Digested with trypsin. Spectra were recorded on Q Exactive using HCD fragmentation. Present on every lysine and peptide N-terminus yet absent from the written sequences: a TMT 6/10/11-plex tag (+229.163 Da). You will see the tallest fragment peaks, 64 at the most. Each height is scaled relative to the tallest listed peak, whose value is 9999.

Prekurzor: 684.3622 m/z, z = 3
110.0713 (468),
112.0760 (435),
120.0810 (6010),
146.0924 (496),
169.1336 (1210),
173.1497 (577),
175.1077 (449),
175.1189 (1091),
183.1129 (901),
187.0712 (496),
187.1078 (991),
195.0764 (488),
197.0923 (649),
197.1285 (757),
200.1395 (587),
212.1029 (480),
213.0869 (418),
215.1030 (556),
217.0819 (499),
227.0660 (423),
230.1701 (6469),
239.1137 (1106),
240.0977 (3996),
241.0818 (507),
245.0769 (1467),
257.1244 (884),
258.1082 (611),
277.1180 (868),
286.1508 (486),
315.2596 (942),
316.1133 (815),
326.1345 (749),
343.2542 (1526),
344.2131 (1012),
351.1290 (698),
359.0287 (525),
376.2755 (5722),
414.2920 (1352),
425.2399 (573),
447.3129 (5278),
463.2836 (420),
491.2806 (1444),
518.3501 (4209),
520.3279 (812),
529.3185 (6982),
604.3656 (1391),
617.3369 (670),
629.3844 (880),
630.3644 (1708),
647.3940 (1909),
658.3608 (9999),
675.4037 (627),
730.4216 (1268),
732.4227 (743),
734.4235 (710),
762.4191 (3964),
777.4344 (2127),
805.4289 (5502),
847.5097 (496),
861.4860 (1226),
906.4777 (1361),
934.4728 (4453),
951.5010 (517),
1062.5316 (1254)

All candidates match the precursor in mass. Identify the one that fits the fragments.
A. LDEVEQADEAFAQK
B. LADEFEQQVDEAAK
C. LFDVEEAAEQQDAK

B.

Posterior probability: 99%
Peaks accounted for:
376.2755	y1
447.3129	y2
518.3501	y3
647.3940	y4
762.4191	y5
861.4860	y6
343.2542	b1
414.2920	b2
529.3185	b3
658.3608	b4
805.4289	b5
934.4728	b6
1062.5316	b7
629.3844	y4-H2O
630.3644	y4-NH3
315.2596	a1
777.4344	a5
906.4777	a6
187.0712	internal AD
187.1078	internal VD-CO
215.1030	internal VD
217.0819	internal DE-CO
227.0660	internal DE-H2O
240.0977	internal EQ-H2O
245.0769	internal DE
257.1244	internal QQ
258.1082	internal EQ
277.1180	internal EF
316.1133	internal ADE
120.0810	Imm-F
230.1701	cleaved tag